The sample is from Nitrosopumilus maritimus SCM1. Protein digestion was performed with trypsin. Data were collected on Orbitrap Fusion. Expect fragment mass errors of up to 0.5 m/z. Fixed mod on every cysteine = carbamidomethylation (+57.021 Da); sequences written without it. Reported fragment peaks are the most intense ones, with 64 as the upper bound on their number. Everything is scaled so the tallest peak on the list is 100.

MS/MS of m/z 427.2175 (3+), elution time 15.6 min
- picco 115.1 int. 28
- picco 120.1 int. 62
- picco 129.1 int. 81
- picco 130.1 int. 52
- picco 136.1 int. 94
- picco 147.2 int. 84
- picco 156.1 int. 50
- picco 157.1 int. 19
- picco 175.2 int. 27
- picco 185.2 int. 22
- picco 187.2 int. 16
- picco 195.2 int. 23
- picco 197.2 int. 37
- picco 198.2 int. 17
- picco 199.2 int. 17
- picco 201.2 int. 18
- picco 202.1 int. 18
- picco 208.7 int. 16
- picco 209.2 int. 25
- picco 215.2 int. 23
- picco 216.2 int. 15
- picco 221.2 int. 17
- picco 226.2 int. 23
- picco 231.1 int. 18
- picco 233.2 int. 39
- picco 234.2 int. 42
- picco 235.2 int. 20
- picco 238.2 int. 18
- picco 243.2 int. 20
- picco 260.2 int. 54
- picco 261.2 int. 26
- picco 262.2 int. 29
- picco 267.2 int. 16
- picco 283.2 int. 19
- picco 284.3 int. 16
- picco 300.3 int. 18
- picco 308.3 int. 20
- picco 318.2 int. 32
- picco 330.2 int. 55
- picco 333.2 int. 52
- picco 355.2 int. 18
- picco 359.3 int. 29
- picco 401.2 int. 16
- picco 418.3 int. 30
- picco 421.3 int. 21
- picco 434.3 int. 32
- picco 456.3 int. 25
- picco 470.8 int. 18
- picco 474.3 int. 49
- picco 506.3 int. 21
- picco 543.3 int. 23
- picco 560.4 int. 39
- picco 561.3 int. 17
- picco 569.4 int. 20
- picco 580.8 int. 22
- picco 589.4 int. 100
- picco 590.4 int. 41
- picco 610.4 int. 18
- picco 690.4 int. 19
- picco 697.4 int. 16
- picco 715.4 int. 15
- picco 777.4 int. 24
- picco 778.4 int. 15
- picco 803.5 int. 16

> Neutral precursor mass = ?
1278.631 Da, where the mass equals 3 times (m/z − 1.00728).

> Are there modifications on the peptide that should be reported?
No modification to report.

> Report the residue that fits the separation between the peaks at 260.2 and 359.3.
The step is 99.1; valine (V) has residue mass 99.1 and matches it.

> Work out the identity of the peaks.
y1 +K	147.2
y2 +I	260.2
y3 +V	359.3
y4 +D	474.3
y5 +D	589.4
y7 +GM	777.4
y8²⁺ +Y	470.8
b2 +NK	243.2
b5 +PYG	560.4
y1-H2O	129.1
y4-H2O	456.3
a2	215.2
parent-H2O³⁺	421.3
imm(Y)	136.1
b5 isotope	561.3
y5 isotope	590.4
y7 isotope	778.4

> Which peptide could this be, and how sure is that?
NKPYGMDDVIK
Probability correct: 99%